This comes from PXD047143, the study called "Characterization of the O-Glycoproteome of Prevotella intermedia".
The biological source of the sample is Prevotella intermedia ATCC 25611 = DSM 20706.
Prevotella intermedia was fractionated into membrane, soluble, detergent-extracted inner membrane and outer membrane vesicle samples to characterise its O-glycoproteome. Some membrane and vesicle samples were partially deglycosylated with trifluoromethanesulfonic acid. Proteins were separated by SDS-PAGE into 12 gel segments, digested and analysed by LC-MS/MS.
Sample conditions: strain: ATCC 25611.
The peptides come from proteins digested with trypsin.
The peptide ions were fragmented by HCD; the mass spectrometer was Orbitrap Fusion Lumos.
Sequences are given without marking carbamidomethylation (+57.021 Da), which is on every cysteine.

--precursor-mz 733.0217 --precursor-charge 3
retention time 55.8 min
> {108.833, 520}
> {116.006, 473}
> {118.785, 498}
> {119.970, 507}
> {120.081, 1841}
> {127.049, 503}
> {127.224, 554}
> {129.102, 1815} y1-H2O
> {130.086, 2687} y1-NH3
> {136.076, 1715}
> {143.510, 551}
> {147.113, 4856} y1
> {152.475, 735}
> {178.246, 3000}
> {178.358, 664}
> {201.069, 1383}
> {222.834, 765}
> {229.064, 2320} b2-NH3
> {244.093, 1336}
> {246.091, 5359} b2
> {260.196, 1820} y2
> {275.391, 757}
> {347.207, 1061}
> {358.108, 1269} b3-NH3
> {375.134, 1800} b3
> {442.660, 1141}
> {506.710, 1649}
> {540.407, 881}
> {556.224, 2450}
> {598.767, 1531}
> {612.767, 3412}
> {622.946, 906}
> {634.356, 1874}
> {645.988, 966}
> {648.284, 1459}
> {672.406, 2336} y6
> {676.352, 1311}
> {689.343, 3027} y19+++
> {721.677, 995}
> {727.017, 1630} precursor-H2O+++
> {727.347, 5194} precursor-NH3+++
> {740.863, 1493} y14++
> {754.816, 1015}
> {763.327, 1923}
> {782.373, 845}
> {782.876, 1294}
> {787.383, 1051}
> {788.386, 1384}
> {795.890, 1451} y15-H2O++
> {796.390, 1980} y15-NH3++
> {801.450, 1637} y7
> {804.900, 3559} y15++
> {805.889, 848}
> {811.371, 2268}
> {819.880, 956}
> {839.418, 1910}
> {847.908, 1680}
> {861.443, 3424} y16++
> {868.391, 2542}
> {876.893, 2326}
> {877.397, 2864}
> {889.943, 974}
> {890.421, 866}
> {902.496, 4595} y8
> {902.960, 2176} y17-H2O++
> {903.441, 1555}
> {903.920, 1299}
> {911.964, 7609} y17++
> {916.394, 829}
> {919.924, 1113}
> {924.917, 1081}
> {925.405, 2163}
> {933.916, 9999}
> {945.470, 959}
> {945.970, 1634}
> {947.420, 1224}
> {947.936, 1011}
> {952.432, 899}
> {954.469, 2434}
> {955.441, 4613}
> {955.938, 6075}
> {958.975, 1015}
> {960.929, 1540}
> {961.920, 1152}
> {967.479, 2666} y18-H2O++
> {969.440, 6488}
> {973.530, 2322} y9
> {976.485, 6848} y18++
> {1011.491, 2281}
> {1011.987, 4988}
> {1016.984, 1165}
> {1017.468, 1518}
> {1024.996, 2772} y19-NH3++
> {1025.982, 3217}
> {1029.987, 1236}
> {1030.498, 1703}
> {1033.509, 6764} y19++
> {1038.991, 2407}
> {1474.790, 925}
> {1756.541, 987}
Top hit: MNETLQEGVALATEINNALK plus a calcium ion in place of two protons (+37.947 Da), site not determined
ID confidence: 0.90
From protein: Triosephosphate isomerase (tpiA, A0A2M8TS90) | Residues: 465-484 | Protein's organism: Prevotella intermedia